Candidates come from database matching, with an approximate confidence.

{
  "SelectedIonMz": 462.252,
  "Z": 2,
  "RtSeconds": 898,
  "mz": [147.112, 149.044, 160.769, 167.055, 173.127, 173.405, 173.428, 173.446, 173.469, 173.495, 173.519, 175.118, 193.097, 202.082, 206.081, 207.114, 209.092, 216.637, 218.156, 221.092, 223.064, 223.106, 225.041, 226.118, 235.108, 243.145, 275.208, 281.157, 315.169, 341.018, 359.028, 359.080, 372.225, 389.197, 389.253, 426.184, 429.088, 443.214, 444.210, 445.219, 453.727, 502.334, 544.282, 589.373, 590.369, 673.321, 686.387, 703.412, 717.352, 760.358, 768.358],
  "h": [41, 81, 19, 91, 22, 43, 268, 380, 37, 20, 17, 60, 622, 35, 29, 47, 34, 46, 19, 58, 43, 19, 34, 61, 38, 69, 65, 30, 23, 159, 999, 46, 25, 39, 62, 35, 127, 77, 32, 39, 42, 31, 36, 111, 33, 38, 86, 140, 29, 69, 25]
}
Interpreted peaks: y(1) = 147.11, a(2) = 193.10, b(2) = 221.09, y(2) = 275.21, int NSL = 315.17, y(3)-NH3 = 372.23, b(7)++ = 389.20, y(3) = 389.25, y(4) = 502.33, y(5) = 589.37, y(6)-NH3 = 686.39, y(6) = 703.41, b(7)-NH3 = 760.36
First choice: GYNSLNKK - near certain
Elemental formula: C40H66N12O13; Monoisotopic mass: 922.4872 Da; Intensity explained: 30%; Bond coverage: 6 of 7; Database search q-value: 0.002; Protein match: Small ribosomal subunit protein uS12 (rpsL, Q18CF2); Location: 27-34; Order not fixed by the main ion series: G1-Y2

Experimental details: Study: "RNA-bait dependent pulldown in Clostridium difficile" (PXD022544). The sample was prepared from Clostridioides difficile 630. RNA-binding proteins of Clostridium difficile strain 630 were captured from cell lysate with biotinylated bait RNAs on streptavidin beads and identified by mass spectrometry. Sample details: strain: 630; material: cell lysate; extract: RNA-bait pull-down eluate (streptavidin beads). The proteins were cleaved with trypsin. Fragmentation by HCD; spectra measured on Orbitrap Fusion.